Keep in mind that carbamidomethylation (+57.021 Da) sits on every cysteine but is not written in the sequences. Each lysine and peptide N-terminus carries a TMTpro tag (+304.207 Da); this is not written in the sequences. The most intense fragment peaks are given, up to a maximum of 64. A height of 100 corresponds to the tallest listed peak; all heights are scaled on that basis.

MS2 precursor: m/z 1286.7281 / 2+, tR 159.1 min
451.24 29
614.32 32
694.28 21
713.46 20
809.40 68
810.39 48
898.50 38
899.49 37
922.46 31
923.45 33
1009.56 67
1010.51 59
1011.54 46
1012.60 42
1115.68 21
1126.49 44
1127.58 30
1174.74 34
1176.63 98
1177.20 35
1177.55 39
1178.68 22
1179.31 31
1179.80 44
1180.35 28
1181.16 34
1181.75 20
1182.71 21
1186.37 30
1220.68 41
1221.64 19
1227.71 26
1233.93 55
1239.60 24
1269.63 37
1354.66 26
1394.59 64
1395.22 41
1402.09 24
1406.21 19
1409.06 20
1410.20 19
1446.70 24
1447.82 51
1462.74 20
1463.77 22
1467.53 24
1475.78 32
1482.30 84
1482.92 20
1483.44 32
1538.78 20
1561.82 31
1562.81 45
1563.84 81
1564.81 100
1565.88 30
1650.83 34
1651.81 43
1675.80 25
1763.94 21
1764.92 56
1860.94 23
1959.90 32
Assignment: LEFDLSPLNLDIGQVYK
Match confidence: very high, 99%
Mods: only the fixed ones
Cleavages seen: 11 of 16
Protein match: L-aminoadipate-semialdehyde dehydrogenase-phosphopantetheinyl transferase (AASDHPPT, Q9NRN7)
Organism: Homo sapiens
Precursor neutral mass: 2571.442 Da
Ion assignments:
451.24 29 y1
614.32 32 y2
694.28 21 b3
713.46 20 y3
809.40 68 b4
810.39 48 ?
898.50 38 y5
899.49 37 ?
922.46 31 b5
923.45 33 ?
1009.56 67 b6
1010.51 59 ?
1011.54 46 ?
1012.60 42 ?
1115.68 21 ?
1126.49 44 y7
1127.58 30 y7 13C
1174.74 34 ?
1176.63 98 ?
1177.20 35 ?
1177.55 39 ?
1178.68 22 ?
1179.31 31 ?
1179.80 44 ?
1180.35 28 ?
1181.16 34 ?
1181.75 20 ?
1182.71 21 ?
1186.37 30 ?
1220.68 41 ?
1221.64 19 ?
1227.71 26 ?
1233.93 55 ?
1239.60 24 y8
1269.63 37 ?
1354.66 26 ?
1394.59 64 ?
1395.22 41 ?
1402.09 24 ?
1406.21 19 ?
1409.06 20 ?
1410.20 19 ?
1446.70 24 b10
1447.82 51 ?
1462.74 20 ?
1463.77 22 ?
1467.53 24 ?
1475.78 32 ?
1482.30 84 ?
1482.92 20 ?
1483.44 32 ?
1538.78 20 ?
1561.82 31 b11
1562.81 45 ?
1563.84 81 y11
1564.81 100 ?
1565.88 30 ?
1650.83 34 y12
1651.81 43 y12 13C
1675.80 25 ?
1763.94 21 y13
1764.92 56 ?
1860.94 23 y14-H2O
1959.90 32 ?

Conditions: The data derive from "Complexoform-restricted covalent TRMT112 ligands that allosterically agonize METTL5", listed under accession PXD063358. Species sampled: Homo sapiens. Chemical proteomic (activity-based protein profiling) study of bicyclopyrrolidine acrylamide stereoprobes to find proteins they engage stereoselectively in human cancer cells, leading to a TRMT112 ligand that acts only in the METTL5 complex. These runs are fractions of one TMT multiplex from protein-directed ABPP in Ramos cells pretreated with non-alkyne competitors or DMSO and then with stereomatched alkyne probes. Conditions of this sample: strain: Ramos; material: cells; extract: streptavidin enrichment of probe-labelled proteins (protein-directed ABPP); method: TMT multiplex, MS3, Orbitrap; multiplexed conditions: DMSO or competitors FWG-1A, FWG-1B, FWG-2A, FWG-2B (50 µM, 3 h) followed by alkyne probes FWG-3A, FWG-3B, FWG-4A, FWG-4B (10 µM, 1 h); fraction: 09. The peptides result from digestion with trypsin. Note that fragmentation was by CID. Fragment tolerance: 0.5 m/z.